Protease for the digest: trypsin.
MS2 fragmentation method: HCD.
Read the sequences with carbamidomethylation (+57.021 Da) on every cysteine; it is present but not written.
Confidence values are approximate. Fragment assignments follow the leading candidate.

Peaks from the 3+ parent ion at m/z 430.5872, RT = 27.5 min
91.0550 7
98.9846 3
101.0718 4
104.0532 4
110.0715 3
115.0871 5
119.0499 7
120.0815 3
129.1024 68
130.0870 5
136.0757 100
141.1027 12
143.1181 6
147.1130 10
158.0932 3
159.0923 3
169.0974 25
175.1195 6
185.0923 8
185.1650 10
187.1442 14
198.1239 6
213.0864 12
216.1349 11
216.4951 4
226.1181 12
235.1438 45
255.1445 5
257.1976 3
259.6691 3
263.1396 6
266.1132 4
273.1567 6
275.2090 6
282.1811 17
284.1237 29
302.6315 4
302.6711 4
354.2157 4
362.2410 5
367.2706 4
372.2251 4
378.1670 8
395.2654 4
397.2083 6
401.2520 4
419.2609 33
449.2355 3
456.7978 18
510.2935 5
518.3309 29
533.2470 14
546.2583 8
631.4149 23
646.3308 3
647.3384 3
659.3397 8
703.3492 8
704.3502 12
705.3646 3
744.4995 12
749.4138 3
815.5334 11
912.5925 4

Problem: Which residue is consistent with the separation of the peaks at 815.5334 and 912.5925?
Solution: Gap of 97.0591 observed, consistent with residue mass 97.0528 for proline (P).

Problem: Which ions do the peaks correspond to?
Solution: y1 +K at 147.1130, y2 +K at 275.2090, y3 +S at 362.2410, y4 +G at 419.2609, y5 +V at 518.3309, y5^2 at 259.6691, y6 +L at 631.4149, y7 +L at 744.4995, y8 +A at 815.5334, y9 +P at 912.5925, y9^2 at 456.7978, b2 +YV at 263.1396, b3 +D at 378.1670, b5 +PA at 546.2583, b6 +L at 659.3397, y1-18 at 129.1024, y1-17 at 130.0870, y2-18 at 257.1976, y4-18 at 401.2520, a2 at 235.1438, internal-PA-28 at 141.1027, internal-PA at 169.0974, internal-DP-28 at 185.0923, internal-SK-18 at 198.1239, internal-DP at 213.0864, internal-SK at 216.1349, internal-GSK-18 at 255.1445, internal-GSK at 273.1567, internal-PAL at 282.1811, internal-DPA at 284.1237, internal-VGSK at 372.2251, internal-PALL at 395.2654, internal-DPAL at 397.2083, imm. Y at 136.0757

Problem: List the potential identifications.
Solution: YVDPALLVGSKK
Confidence: 0.99

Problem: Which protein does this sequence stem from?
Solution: UTP--glucose-1-phosphate uridylyltransferase (EmuJ_000843500, A0A068Y7S5), residues 193 to 204.